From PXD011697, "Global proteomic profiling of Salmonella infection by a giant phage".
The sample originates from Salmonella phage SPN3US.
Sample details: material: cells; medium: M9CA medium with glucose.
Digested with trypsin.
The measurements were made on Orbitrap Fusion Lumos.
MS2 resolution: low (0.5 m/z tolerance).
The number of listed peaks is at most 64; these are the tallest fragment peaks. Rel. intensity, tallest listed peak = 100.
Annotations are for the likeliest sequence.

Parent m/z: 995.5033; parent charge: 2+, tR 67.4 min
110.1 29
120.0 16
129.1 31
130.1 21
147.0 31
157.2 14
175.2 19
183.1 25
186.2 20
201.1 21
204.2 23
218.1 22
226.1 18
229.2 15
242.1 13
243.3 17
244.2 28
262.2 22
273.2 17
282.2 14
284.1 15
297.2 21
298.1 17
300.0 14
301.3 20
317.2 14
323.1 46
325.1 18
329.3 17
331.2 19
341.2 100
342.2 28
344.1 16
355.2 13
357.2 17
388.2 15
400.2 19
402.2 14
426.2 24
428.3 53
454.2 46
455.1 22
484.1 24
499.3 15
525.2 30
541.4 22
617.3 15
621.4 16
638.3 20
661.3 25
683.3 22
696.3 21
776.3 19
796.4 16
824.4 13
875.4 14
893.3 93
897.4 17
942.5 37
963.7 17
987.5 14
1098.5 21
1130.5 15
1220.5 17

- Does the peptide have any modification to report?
  Yes, the peptide has cyclisation to pyroglutamate on the N-terminus and oxidation on M8.

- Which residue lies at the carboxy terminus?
  K, lysine.

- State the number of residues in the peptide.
  Length: 18 residues.

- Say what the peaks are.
  341.2  y3 or b3
323.1  b3-H2O or y3-H2O
454.2  b4 or y4
129.1  y1-H2O
147.0  y1
110.1  immonium H
426.2  a4
204.2  y2
638.3  y6
897.4  y9
796.4  y8
617.3  b5

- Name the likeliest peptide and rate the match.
    [-17.0265]-QTQLYTEM[+15.9949]VTTGAIIHGK	95%
  [-17.0265]-QTQLYTEM[+15.9949]VTTGAIHIGK	5%
Two adjacent residues could be the other way round.

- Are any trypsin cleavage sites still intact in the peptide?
  No site was missed.

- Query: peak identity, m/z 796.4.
  That peak, m/z 796.4, is y8: the last 8 residues (TGAIIHGK), charge 1+.